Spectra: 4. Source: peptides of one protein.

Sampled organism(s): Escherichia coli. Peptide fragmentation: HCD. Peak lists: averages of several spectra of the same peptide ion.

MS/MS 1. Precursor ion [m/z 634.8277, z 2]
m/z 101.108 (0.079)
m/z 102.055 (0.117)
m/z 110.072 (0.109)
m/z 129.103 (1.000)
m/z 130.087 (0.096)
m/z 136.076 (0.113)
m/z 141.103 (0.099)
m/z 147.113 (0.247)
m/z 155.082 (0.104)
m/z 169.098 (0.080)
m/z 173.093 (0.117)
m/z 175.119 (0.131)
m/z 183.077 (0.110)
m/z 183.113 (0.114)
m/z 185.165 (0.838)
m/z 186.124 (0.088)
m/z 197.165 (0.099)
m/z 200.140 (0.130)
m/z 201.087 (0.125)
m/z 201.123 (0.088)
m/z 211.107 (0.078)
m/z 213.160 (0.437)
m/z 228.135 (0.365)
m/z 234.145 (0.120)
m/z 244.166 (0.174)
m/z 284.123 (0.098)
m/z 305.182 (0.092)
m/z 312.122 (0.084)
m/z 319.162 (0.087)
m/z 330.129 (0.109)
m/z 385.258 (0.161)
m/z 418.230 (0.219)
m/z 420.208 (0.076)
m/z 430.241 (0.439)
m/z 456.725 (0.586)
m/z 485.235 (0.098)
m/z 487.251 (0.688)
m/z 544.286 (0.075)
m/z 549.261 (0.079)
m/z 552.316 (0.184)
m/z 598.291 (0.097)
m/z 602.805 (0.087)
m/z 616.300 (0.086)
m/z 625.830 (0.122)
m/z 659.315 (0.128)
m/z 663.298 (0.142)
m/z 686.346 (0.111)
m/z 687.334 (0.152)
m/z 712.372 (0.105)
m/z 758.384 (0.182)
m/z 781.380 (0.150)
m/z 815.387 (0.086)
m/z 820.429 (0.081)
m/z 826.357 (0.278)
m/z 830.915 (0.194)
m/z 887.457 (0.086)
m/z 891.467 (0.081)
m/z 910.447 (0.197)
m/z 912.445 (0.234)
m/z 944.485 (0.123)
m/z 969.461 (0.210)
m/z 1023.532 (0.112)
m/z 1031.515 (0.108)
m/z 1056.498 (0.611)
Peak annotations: y1 (147.11); y3 (319.16); y5 (487.25); y6 (616.30); y7 (687.33); y8 (815.39); y9 (912.45); y9 2+ (456.73); y10 (969.46); y10 2+ (485.24); y11 (1056.50); b2 (213.16); y1-H2O (129.10); y1-NH3 (130.09); y6-H2O (598.29); a2 (185.17); precursor-H2O 2+ (625.83); imm(K) (101.11)
Assignment: VLSGPQAQ[Deamidated]PAGDK [0.90] / VLSGPQ[Deamidated]AQPAGDK [0.05]
The fragments leave the site open.

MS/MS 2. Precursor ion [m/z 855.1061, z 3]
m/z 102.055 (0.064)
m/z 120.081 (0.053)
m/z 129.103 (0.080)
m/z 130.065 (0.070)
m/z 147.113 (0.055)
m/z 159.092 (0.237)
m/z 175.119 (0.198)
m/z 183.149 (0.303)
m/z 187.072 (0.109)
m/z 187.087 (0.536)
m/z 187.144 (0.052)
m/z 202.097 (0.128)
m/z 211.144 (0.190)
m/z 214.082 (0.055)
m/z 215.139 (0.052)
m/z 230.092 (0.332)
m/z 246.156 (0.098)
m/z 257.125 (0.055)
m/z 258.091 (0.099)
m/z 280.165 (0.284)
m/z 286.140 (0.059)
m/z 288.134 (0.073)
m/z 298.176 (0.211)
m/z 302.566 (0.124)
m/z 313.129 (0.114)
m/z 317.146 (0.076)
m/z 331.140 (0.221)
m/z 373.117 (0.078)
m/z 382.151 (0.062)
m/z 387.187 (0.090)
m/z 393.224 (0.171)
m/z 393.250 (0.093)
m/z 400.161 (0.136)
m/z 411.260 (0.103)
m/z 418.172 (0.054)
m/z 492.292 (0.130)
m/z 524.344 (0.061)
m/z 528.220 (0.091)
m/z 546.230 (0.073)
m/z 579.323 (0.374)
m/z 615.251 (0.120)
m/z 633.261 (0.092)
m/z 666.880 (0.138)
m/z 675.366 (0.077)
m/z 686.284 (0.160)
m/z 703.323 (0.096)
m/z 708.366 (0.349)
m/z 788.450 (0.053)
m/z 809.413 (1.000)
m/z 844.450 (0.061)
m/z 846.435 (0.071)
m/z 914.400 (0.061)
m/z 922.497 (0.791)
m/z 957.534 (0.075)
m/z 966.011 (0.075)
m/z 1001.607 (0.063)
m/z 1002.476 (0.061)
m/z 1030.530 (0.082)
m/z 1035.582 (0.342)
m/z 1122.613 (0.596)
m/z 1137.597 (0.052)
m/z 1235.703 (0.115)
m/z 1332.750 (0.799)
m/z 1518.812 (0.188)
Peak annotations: y1 (175.12); y2 (246.16); y3 (393.22); y4 (492.29); y5 (579.32); y6 (708.37); y7 (809.41); y8 (922.50); y9 (1035.58); y10 (1122.61); y11 (1235.70); y12 (1332.75); y12 2+ (666.88); y14 (1518.81); b2 (331.14); b3 (418.17); b4 (546.23); b5 (633.26); b2-H2O (313.13); b3-H2O (400.16); b4-H2O (528.22); b5-H2O (615.25); b6-H2O (686.28); b8-H2O (914.40); internal-PL-CO (183.15); internal-GE (187.07); internal-IT-CO (187.14); internal-PL (211.14); internal-IT (215.14); internal-PLS-H2O (280.17); internal-DLG (286.14); internal-PLS (298.18); internal-SALD (387.19); internal-PLSL (411.26); internal-PLSLI (524.34); imm(E) (102.06); imm(F) (120.08); imm(W) (159.09)
Assignment: WT[Carbamyl]SQSALDLGEPLSLITESVFAR [0.99]

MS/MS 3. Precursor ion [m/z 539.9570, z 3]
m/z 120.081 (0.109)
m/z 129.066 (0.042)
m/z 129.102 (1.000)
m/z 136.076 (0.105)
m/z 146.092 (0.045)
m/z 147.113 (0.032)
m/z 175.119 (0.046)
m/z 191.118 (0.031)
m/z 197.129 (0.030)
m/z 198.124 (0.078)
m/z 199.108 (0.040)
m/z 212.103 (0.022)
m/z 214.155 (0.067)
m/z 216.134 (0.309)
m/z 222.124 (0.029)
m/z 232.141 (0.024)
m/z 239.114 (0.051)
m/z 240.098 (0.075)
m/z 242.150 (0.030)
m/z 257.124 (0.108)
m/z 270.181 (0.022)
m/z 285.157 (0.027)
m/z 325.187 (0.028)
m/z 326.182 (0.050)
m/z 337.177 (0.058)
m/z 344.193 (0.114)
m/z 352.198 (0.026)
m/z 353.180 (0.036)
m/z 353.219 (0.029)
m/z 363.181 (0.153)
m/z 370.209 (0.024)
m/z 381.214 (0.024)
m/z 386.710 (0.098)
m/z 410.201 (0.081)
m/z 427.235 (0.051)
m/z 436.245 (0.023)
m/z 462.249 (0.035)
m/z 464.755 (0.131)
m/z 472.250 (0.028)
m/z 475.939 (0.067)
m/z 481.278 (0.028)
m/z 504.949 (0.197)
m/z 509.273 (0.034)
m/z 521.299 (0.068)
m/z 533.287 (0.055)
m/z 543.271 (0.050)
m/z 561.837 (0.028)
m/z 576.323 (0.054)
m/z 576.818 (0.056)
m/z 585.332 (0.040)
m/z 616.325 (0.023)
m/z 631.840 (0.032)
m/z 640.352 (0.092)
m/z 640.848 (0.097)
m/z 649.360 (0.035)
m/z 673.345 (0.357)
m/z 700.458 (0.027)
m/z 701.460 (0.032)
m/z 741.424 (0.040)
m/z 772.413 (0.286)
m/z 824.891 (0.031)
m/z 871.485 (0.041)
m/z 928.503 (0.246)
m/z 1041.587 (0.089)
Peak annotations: y1 (175.12); y2 (232.14); y3 (363.18); y4 (462.25); y5 (533.29); b2 (216.13); b3 (344.19); b4 (472.25); b5 (585.33); b7 (741.42); b2-H2O (198.12); b2-NH3 (199.11); b3-H2O (326.18)
Assignment: SKQQIGVVGM[Carbamidomethyl]AVMGR [0.99]

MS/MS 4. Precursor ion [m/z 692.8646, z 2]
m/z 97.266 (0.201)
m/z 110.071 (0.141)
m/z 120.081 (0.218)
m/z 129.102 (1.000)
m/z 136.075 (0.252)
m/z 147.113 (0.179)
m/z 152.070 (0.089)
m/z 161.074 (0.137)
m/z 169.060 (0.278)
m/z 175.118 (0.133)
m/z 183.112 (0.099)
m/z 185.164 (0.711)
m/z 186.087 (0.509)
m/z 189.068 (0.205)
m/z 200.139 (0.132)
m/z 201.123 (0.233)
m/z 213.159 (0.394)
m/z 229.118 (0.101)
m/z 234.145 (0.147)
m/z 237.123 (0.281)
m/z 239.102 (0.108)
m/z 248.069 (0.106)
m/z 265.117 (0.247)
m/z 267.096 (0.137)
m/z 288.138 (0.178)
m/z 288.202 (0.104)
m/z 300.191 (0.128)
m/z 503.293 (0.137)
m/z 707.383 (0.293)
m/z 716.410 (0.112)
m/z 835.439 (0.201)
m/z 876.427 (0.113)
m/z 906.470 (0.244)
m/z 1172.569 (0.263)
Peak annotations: y1 (175.12); y2 (288.20); y4 (503.29); y6 (707.38); y7 (835.44); y8 (906.47); y10 (1172.57); b2 (213.16); b3 (300.19); a2 (185.16); imm(F) (120.08); imm(Y) (136.08)
Assignment: IVSY[Oxidation]AQGFSQLR [0.99]

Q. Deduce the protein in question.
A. 6-phosphogluconate dehydrogenase, decarboxylating (gnd, P00350).

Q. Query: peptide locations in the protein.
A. SKQQIGVVGMAVMGR (2-16), WTSQSALDLGEPLSLITESVFAR (265-287), VLSGPQAQPAGDK (302-314), IVSYAQGFSQLR (330-341).

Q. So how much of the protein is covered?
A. Together they cover 63 out of 468 residues (13%).